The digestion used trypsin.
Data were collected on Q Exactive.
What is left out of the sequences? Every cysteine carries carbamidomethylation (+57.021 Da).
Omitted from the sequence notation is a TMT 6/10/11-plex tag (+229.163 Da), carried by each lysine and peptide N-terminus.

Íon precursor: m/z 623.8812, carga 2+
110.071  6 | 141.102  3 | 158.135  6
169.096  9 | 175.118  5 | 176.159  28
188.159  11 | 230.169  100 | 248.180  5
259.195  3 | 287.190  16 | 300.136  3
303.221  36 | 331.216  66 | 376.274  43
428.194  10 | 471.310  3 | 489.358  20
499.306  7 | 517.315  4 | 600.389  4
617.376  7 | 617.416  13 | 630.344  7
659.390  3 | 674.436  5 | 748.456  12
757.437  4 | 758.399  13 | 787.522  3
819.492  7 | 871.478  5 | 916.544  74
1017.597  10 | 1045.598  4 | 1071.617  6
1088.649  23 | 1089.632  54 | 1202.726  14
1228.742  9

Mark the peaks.
376.274: y1 +K, 489.358: y2 +I, 617.416: y3 +Q, 748.456: y4 +M, 819.492: y5 +A, 916.544: y6 +P, 331.216: b1 +T, 499.306: b3 +PA, 630.344: b4 +M, 758.399: b5 +Q, 871.478: b6 +I, 600.389: y3-NH3, 303.221: a1, 471.310: a3, 141.102: int PA-CO, 169.096: int PA, 300.136: int PAM, 428.194: int PAMQ, 230.169: cleaved tag

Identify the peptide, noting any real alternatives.
TPAMQIK, probability 0.99

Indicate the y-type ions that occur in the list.
y1, y2, y3, y4, y5 and y6.